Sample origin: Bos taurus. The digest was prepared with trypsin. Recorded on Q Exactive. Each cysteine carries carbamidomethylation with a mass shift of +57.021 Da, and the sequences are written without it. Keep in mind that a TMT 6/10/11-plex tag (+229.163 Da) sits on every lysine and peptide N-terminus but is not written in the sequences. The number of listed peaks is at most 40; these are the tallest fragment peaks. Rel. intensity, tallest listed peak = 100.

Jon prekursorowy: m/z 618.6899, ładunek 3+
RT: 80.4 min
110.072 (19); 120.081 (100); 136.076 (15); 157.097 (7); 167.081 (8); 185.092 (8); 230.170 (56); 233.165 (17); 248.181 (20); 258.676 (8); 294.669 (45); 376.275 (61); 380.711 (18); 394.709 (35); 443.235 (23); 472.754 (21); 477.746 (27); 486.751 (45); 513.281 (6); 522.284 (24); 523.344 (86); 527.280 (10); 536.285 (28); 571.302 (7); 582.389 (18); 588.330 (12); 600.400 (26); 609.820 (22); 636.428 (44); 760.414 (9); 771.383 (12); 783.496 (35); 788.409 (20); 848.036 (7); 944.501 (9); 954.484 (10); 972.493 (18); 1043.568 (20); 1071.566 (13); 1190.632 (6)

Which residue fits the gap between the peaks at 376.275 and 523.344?
The residue matching the gap of 147.069 is phenylalanine (F), residue mass 147.068.

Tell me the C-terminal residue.
It is lysine (K).

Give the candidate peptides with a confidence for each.
RSDAEPSVFLFK
Reliability: confident

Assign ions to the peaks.
120.081 = imm. F, 157.097 = internal PS-CO, 167.081 = internal PS-H2O, 185.092 = internal PS, 230.170 = whole tag, 294.669 = b3++, 376.275 = y1, 394.709 = b5++, 443.235 = b6++, 477.746 = b7-H2O++, 486.751 = b7++, 523.344 = y2, 527.280 = b8-H2O++, 536.285 = b8++, 571.302 = b3-NH3, 588.330 = b3, 609.820 = b9++, 636.428 = y3, 760.414 = a5, 771.383 = b5-NH3, 783.496 = y4, 788.409 = b5, 944.501 = a7, 954.484 = b7-H2O, 972.493 = b7, 1043.568 = a8, 1071.566 = b8